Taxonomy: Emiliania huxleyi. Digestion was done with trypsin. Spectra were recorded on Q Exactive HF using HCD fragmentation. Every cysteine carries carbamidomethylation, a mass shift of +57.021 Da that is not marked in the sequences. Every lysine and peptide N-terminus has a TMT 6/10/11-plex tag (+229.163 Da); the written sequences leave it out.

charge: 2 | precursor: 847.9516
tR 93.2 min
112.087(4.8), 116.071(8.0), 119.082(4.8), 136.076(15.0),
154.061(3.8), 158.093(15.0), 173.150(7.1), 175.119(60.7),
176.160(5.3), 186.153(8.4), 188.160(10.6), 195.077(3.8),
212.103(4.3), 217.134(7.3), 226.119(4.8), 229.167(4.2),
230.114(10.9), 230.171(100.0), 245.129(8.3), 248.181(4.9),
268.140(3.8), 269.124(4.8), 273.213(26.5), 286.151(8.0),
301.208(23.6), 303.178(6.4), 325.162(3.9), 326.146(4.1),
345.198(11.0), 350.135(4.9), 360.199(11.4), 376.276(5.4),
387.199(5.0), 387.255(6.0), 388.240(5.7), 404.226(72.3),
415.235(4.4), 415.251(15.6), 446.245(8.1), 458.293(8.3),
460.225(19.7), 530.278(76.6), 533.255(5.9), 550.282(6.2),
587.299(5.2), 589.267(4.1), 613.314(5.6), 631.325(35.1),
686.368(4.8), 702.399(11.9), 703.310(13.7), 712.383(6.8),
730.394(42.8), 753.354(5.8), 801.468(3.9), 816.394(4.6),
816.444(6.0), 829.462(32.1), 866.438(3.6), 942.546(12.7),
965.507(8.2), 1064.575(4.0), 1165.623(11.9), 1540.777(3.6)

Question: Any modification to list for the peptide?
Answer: No modification to report.

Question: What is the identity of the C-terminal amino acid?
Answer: Arginine, i.e. R.

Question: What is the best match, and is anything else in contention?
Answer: ANDTVVIYADTQR 99%

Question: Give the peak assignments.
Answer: imm(R-17) 112.087, imm(Y) 136.076, y1-17 158.093, y1 175.119, internal TQ-18 212.103, internal TQ 230.114, whole tag 230.171, a1 273.213, y2-17 286.151, b1 301.208, y2 303.178, internal YAD 350.135, y3-17 387.199, a2 387.255, y3 404.226, b2 415.251, b3 530.278, b4-18 613.314, b4 631.325, a5 702.399, b5-18 712.383, b5 730.394, y6 753.354, a6 801.468, b6 829.462, y7 866.438, b7 942.546, y8 965.507, y9 1064.575, y10 1165.623

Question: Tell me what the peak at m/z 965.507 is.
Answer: Ion y8 is the peak at m/z 965.507: the last 8 residues (VIYADTQR), charge 1+.

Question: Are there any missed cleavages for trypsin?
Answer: Missed cleavages: none.